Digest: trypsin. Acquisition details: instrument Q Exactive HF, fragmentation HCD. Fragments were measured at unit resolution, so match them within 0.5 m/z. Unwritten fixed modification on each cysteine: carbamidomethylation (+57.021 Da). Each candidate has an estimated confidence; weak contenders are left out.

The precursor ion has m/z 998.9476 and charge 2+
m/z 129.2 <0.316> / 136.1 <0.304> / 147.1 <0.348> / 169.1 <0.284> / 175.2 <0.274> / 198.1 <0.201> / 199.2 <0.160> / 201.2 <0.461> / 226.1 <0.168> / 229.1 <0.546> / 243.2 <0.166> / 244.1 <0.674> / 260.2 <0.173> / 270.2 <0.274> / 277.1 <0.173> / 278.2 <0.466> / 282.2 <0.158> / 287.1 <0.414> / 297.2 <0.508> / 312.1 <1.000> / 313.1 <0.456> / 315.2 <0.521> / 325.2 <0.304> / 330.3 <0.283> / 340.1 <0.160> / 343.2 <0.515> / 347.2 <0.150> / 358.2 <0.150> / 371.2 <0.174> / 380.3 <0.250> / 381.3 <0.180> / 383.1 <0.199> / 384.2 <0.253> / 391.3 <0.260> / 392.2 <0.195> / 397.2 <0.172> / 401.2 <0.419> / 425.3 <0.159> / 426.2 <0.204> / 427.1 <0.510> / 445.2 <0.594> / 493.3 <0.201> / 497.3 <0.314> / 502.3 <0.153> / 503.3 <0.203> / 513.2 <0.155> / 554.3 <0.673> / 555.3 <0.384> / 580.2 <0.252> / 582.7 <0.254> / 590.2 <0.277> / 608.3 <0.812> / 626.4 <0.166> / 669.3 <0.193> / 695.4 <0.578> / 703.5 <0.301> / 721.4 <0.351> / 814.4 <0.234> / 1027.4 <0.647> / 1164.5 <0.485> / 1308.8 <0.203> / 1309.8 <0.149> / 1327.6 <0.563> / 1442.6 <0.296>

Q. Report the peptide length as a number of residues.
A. 17 residues.

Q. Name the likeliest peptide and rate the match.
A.
- EGGVIVDYHGCDFFPER (99%)

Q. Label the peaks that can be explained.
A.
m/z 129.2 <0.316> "?" / 136.1 <0.304> "imm Y" / 147.1 <0.348> "?" / 169.1 <0.284> "b2-H2O+" / 175.2 <0.274> "y1+" / 198.1 <0.201> "?" / 199.2 <0.160> "?" / 201.2 <0.461> "?" / 226.1 <0.168> "b3-H2O+" / 229.1 <0.546> "?" / 243.2 <0.166> "?" / 244.1 <0.674> "b3+" / 260.2 <0.173> "?" / 270.2 <0.274> "?" / 277.1 <0.173> "?" / 278.2 <0.466> "?" / 282.2 <0.158> "?" / 287.1 <0.414> "y2-NH3+" / 297.2 <0.508> "?" / 312.1 <1.000> "?" / 313.1 <0.456> "?" / 315.2 <0.521> "a4+" / 325.2 <0.304> "b4-H2O+" / 330.3 <0.283> "?" / 340.1 <0.160> "?" / 343.2 <0.515> "b4+" / 347.2 <0.150> "?" / 358.2 <0.150> "?" / 371.2 <0.174> "?" / 380.3 <0.250> "?" / 381.3 <0.180> "?" / 383.1 <0.199> "y3-H2O+" / 384.2 <0.253> "y3-NH3+" / 391.3 <0.260> "?" / 392.2 <0.195> "?" / 397.2 <0.172> "?" / 401.2 <0.419> "y3+" / 425.3 <0.159> "?" / 426.2 <0.204> "?" / 427.1 <0.510> "?" / 445.2 <0.594> "?" / 493.3 <0.201> "?" / 497.3 <0.314> "?" / 502.3 <0.153> "?" / 503.3 <0.203> "?" / 513.2 <0.155> "?" / 554.3 <0.673> "?" / 555.3 <0.384> "?" / 580.2 <0.252> "?" / 582.7 <0.254> "y9++" / 590.2 <0.277> "?" / 608.3 <0.812> "?" / 626.4 <0.166> "?" / 669.3 <0.193> "?" / 695.4 <0.578> "y5+" / 703.5 <0.301> "?" / 721.4 <0.351> "?" / 814.4 <0.234> "?" / 1027.4 <0.647> "y8+" / 1164.5 <0.485> "y9+" / 1308.8 <0.203> "?" / 1309.8 <0.149> "?" / 1327.6 <0.563> "y10+" / 1442.6 <0.296> "y11+"

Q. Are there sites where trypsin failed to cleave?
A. Count: 0.

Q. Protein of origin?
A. Adenylate kinase isoenzyme 6 (AK6, Q9Y3D8), residues 71 to 87.